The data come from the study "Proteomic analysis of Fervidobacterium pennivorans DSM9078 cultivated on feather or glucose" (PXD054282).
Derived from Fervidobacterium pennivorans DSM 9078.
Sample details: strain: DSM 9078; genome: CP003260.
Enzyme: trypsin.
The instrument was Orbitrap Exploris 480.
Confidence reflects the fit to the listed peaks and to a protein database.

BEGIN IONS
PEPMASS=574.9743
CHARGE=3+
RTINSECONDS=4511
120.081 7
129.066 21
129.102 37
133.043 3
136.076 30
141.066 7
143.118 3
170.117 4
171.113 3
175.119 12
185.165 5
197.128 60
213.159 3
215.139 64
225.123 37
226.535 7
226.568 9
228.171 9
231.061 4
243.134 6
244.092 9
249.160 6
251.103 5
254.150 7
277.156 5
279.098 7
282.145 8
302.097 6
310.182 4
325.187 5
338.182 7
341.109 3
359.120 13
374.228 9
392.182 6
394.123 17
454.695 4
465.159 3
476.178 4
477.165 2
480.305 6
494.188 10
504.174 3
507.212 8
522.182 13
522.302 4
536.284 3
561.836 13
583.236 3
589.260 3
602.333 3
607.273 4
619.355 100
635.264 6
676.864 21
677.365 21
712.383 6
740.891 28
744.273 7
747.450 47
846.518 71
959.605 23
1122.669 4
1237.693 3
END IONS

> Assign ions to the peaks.
immonium F	120.081
GA internal	129.066
immonium Y	136.076
LG-CO internal	143.118
LG internal	171.113
y(1)	175.119
IV-CO internal	185.165
IV internal	213.159
a(2)	215.139
b(2)-H2O	225.123
VK internal	228.171
DD internal	231.061
b(2)	243.134
GAD internal	244.092
YI-CO internal	249.160
DY-CO internal	251.103
YI internal	277.156
DY internal	279.098
b(3)-H2O	282.145
ADD internal	302.097
y(5)++	310.182
GADD internal	359.120
y(6)++	374.228
DYI internal	392.182
DDY internal	394.123
ADDY internal	465.159
y(8)++	480.305
DDYI internal	507.212
y(4)	522.302
y(9)++	561.836
b(6)-H2O	583.236
y(5)-NH3	602.333
y(5)	619.355
y(11)++	676.864
y(11)++ isotope	677.365
y(12)++	712.383
y(13)++	740.891
y(6)	747.450
y(7)	846.518
y(8)	959.605
y(9)	1122.669
y(10)	1237.693

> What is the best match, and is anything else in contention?
ELGADDYIVKPFSIR (prob. 0.99)

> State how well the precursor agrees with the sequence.
Since the calculated m/z is 574.9736, the error works out to +1.3 ppm.

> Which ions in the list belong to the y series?
y1, y4, y5, y6, y7, y8, y9, y10, y11, y12 and y13.